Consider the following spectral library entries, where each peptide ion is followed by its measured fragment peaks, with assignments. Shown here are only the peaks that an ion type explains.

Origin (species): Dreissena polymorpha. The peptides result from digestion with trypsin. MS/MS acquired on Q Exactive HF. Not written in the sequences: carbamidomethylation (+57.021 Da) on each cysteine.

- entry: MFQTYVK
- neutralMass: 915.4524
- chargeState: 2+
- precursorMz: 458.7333
  pk 72.081 32.1 imm. V
  pk 74.061 4.4 imm. T
  pk 84.045 9.4 imm. Q-NH3
  pk 84.081 25.0 imm. K-NH3
  pk 101.071 13.2 imm. Q
  pk 104.053 100.0 imm. M
  pk 120.081 34.7 imm. F
  pk 129.102 31.7 y1-H2O
  pk 130.086 22.5 y1-NH3
  pk 136.075 22.6 imm. Y
  pk 147.113 38.5 y1
  pk 212.102 5.4 int. QT-H2O
  pk 230.113 11.0 int. QT
  pk 237.124 3.6 int. TY-CO
  pk 246.181 16.4 y2
  pk 251.121 64.1 a2
  pk 265.118 12.0 int. TY
  pk 276.133 8.8 int. FQ
  pk 279.115 3.2 b2
  pk 364.188 4.0 int. TYV
  pk 375.167 3.8 int. QTY-H2O
  pk 393.176 4.4 int. QTY
  pk 409.243 14.1 y3
  pk 510.290 15.6 y4
  pk 620.341 3.7 y5-H2O
  pk 621.324 14.6 y5-NH3
  pk 638.347 14.7 y5
  pk 785.416 15.4 y6
Probability correct: 0.99

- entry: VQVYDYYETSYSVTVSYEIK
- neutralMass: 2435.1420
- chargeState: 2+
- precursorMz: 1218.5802
  pk 200.139 7.7 a2
  pk 211.108 15.9 b2-NH3
  pk 223.107 3.7 int. SY-CO
  pk 228.134 100.0 b2
  pk 235.144 5.8 int. VY-CO
  pk 251.103 9.4 int. SY
  pk 260.197 10.5 y2
  pk 263.139 5.4 int. VY
  pk 270.143 1.3 int. SVT-H2O
  pk 279.097 11.2 int. YD
  pk 288.156 2.2 int. SVT
  pk 293.112 7.7 int. YE
  pk 299.138 4.4 int. YY-CO
  pk 310.176 2.3 b3-NH3
  pk 327.133 3.4 int. YY
  pk 327.202 33.7 b3
  pk 371.230 6.4 y3-H2O
  pk 376.150 1.9 int. YET-H2O
  pk 378.166 13.5 int. VYD
  pk 380.145 10.7 int. SYE
  pk 389.239 6.0 y3
  pk 391.198 9.8 int. QVY
  pk 394.159 2.5 int. YET
  pk 442.161 13.6 int. YDY
  pk 456.175 2.9 int. YYE
  pk 462.269 1.3 a4
  pk 479.215 2.8 int. VSYE
  pk 490.265 3.3 b4
  pk 493.228 2.9 int. SYEI
  pk 506.225 8.1 int. QVYD
  pk 541.228 8.7 int. VYDY
  pk 552.305 11.1 y4
  pk 587.280 3.0 b5-H2O
  pk 588.274 3.0 b5-NH3
  pk 639.335 42.6 y5
  pk 738.404 13.2 y6
  pk 768.358 5.5 b6
  pk 839.452 29.3 y7
  pk 913.403 3.1 b7-H2O
  pk 931.416 2.7 b7
  pk 938.521 7.6 y8
  pk 1025.554 20.2 y9
  pk 1060.465 2.1 b8
  pk 1188.612 13.7 y10
  pk 1275.646 17.4 y11
  pk 1358.689 2.2 y12-H2O
  pk 1376.693 24.9 y12
  pk 1505.738 18.7 y13
  pk 1650.794 2.2 y14-H2O
  pk 1651.771 2.4 y14-NH3
  pk 1668.801 17.7 y14
  pk 1831.866 8.8 y15
  pk 1946.898 8.1 y16
  pk 2109.948 6.0 y17
  pk 2209.007 2.7 y18
Probability correct: 0.99

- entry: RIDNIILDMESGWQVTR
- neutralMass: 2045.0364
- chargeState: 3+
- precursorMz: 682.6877
  pk 159.091 25.1 imm. W
  pk 173.128 4.6 int. VT-CO
  pk 175.119 38.4 y1
  pk 183.113 5.1 int. VT-H2O
  pk 201.124 13.8 int. VT
  pk 219.079 14.9 int. DM-CO
  pk 228.134 6.1 int. NI
  pk 229.117 7.3 int. ID
  pk 247.075 5.6 int. DM
  pk 259.140 5.4 y2-NH3
  pk 261.092 4.8 int. ME
  pk 276.166 21.5 y2
  pk 375.235 27.0 y3
  pk 385.217 16.2 b3
  pk 499.263 51.5 b4
  pk 503.293 30.9 y4
  pk 584.353 29.7 a5
  pk 612.345 89.5 b5
  pk 689.373 17.4 y5
  pk 697.436 26.6 a6
  pk 725.430 61.1 b6
  pk 746.395 42.2 y6
  pk 810.523 6.5 a7
  pk 833.426 77.6 y7
  pk 838.513 8.5 b7
  pk 944.456 5.4 y8-H2O
  pk 953.540 100.0 b8
  pk 962.468 43.1 y8
  pk 1084.574 13.6 b9
  pk 1093.510 21.7 y9
  pk 1208.535 33.9 y10
  pk 1321.622 8.7 y11
  pk 1357.669 5.0 b12
Probability correct: 0.99

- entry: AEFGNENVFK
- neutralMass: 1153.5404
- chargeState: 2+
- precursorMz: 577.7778
  pk 84.045 4.4 imm. E-H2O
  pk 84.081 6.4 imm. K-NH3
  pk 102.055 25.5 imm. E
  pk 120.081 100.0 imm. F
  pk 129.103 9.6 y1-H2O
  pk 130.087 6.9 y1-NH3
  pk 147.113 16.6 y1
  pk 173.092 78.2 a2
  pk 177.102 5.5 int. FG-CO
  pk 201.087 59.2 b2
  pk 205.097 6.7 int. FG
  pk 214.118 1.7 int. NV
  pk 244.093 7.6 int. NE
  pk 276.171 2.0 y2-H2O
  pk 294.181 22.1 y2
  pk 301.113 1.9 int. GNE
  pk 319.140 1.9 int. FGN
  pk 343.161 1.2 int. ENV
  pk 358.135 5.1 int. NEN
  pk 393.249 5.2 y3
  pk 415.158 4.4 int. GNEN
  pk 448.184 3.5 int. EFGN
  pk 457.203 1.5 int. NENV
  pk 490.270 1.4 y4-NH3
  pk 507.294 12.1 y4
  pk 636.331 6.3 y5
  pk 750.375 11.0 y6
  pk 790.370 6.2 y7-NH3
  pk 807.398 40.7 y7
  pk 937.443 1.5 y8-NH3
  pk 954.467 27.5 y8
Probability correct: 0.99

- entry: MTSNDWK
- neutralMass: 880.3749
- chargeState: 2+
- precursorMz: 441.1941
  pk 74.061 4.7 imm. T
  pk 84.081 20.1 imm. K-NH3
  pk 104.053 100.0 imm. M
  pk 129.102 17.4 y1-H2O
  pk 130.086 14.0 y1-NH3
  pk 147.113 19.8 y1
  pk 159.092 18.7 imm. W
  pk 202.083 3.0 int. SN
  pk 205.101 32.4 a2
  pk 230.077 3.1 int. ND
  pk 233.096 5.0 b2
  pk 316.166 11.2 y2-NH3
  pk 317.110 24.2 int. SND
  pk 333.192 41.1 y2
  pk 418.157 13.9 int. TSND
  pk 448.218 3.1 y3
  pk 562.258 4.2 y4
  pk 649.297 17.6 y5
  pk 750.336 13.2 y6
Probability correct: 0.99

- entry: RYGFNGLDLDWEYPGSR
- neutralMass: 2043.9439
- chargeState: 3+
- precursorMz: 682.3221
  pk 159.092 100.0 imm. W
  pk 175.119 53.6 y1
  pk 208.616 16.9 y4++
  pk 286.139 21.7 int. GLD
  pk 344.146 16.9 int. DLD
  pk 399.198 18.6 y4-NH3
  pk 416.226 83.1 y4
  pk 524.266 6.0 b4
  pk 562.258 6.1 y5-NH3
  pk 579.287 71.8 y5
  pk 638.302 7.6 b5
  pk 690.323 7.0 y6-H2O
  pk 695.328 43.3 b6
  pk 708.331 65.1 y6
  pk 780.411 17.7 a7
  pk 808.409 21.1 b7
  pk 894.411 48.0 y7
  pk 906.417 13.6 b8-NH3
  pk 923.438 85.2 b8
  pk 1009.437 20.7 y8
  pk 1134.529 8.7 b10-NH3
  pk 1151.550 59.8 b10
  pk 1237.560 7.4 y10
Probability correct: 0.99